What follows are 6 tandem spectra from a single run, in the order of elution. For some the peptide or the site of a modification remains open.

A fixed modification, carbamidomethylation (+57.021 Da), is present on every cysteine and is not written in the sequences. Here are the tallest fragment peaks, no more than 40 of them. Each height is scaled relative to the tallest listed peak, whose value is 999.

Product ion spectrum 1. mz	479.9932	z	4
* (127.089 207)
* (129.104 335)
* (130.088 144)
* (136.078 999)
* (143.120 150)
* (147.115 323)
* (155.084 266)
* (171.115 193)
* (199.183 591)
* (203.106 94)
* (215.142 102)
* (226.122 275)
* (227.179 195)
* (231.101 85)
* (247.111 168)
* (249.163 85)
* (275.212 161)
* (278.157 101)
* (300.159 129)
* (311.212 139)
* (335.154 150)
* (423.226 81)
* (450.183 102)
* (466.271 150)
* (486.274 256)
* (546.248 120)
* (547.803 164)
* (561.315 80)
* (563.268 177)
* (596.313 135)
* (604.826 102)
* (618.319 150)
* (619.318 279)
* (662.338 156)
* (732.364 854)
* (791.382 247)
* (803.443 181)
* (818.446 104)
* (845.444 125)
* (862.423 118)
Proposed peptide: ITESDYNYINEKGDKK (confident)
Fragment matches: y1-H2O at 129.10, y1-NH3 at 130.09, imm(Y) at 136.08, y1 at 147.12, b2 at 215.14, y2 at 275.21, y8²⁺ at 466.27, b5 at 546.25, y9²⁺ at 547.80, y10-NH3²⁺ at 596.31, y10²⁺ at 604.83, y7 at 818.45

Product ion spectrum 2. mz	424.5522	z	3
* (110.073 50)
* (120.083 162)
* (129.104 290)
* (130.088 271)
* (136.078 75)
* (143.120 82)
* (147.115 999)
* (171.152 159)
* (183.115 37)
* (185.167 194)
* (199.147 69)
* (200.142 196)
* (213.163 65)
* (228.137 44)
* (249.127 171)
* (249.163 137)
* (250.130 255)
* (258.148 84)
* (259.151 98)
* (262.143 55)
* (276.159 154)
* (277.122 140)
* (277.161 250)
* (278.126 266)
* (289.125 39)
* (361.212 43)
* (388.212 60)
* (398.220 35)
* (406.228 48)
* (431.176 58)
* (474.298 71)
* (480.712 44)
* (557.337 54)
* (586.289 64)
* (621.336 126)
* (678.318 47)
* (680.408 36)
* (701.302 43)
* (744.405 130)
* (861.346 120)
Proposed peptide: LVVVCDGMGGHK (confident)
Fragment matches: imm(H) at 110.07, y1-H2O at 129.10, y1-NH3 at 130.09, y1 at 147.12, a2 at 185.17, b2 at 213.16, y4 at 398.22, y8²⁺ at 431.18, y9²⁺ at 480.71, y6 at 586.29, y8 at 861.35

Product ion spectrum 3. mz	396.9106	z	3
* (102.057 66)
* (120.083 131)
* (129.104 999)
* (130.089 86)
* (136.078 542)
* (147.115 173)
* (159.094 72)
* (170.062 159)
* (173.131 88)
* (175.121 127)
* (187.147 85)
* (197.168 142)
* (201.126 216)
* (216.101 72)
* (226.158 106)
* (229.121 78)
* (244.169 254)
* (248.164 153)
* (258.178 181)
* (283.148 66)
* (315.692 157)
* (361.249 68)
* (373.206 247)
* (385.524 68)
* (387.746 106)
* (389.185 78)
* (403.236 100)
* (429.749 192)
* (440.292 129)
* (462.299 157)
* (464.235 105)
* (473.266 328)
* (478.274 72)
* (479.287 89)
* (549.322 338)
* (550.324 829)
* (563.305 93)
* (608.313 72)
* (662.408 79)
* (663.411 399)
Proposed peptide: KPTIYQTIPK (fairly confident)
Fragment matches: y1-H2O at 129.10, y1-NH3 at 130.09, imm(Y) at 136.08, y1 at 147.12, b2 at 226.16, y2 at 244.17, b4 at 440.29

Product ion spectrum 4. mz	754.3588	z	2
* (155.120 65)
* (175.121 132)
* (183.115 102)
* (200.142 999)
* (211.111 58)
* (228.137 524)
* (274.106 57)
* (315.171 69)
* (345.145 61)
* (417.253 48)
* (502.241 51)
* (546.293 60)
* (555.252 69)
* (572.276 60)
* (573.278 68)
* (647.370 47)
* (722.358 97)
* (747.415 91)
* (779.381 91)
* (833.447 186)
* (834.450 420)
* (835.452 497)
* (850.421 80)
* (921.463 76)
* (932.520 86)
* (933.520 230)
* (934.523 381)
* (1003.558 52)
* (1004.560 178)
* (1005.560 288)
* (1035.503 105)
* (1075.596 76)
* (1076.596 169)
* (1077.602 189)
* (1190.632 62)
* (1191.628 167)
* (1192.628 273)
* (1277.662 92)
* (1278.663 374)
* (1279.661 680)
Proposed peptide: M[Oxidation]PDLNAASVESAMR (fairly confident)
Fragment matches: y1 at 175.12, prec-CH4SO²⁺ at 722.36, y7 at 779.38, y8 at 850.42, y9 at 921.46, y10 at 1035.50

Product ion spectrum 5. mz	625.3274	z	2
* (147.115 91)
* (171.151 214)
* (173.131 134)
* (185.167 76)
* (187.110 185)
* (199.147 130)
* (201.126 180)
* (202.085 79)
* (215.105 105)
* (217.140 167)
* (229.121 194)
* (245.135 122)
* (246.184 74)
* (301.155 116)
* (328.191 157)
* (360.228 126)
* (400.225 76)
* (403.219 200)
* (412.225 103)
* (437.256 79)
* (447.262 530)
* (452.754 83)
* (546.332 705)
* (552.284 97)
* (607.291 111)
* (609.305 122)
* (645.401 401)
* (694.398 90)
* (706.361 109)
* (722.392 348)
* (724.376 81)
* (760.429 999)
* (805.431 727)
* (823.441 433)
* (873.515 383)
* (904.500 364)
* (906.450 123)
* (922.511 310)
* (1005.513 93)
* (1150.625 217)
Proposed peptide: MLVSALAEMER (tentative)
Fragment matches: a2 at 217.14, b2 at 245.14, y8 at 906.45, y9 at 1005.51

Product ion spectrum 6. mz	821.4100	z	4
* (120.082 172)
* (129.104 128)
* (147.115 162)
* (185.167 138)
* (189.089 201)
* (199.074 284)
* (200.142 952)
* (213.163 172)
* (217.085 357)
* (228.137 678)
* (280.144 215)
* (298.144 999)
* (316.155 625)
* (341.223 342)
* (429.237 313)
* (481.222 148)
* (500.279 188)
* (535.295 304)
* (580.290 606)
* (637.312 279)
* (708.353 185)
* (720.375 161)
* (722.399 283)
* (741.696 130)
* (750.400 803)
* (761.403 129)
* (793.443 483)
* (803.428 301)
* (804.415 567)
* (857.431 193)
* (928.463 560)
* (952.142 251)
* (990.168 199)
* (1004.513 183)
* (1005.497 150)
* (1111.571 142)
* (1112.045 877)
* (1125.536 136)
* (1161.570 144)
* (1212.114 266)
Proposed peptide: NLIDSM[Oxidation]GITVPVALHLDHGDYEDALECIR (tentative)
Fragment matches: a2 at 200.14, b2 at 228.14, y4-H2O²⁺ at 280.14, int. IDS-H2O at 298.14, int. IDS at 316.16, b3 at 341.22, int. LIDS at 429.24, y19³⁺ at 741.70, y6 at 761.40, y19²⁺ at 1112.05, y20²⁺ at 1161.57, y21²⁺ at 1212.11

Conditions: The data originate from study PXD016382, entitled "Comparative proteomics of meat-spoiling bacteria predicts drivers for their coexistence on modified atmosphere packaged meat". Recorded for this sample: material: bacterial cells; medium: meat simulation medium; time: exponential growth phase. Protein cleavage by trypsin. Tandem mass spectra were obtained on Q Exactive HF-X by means of HCD fragmentation.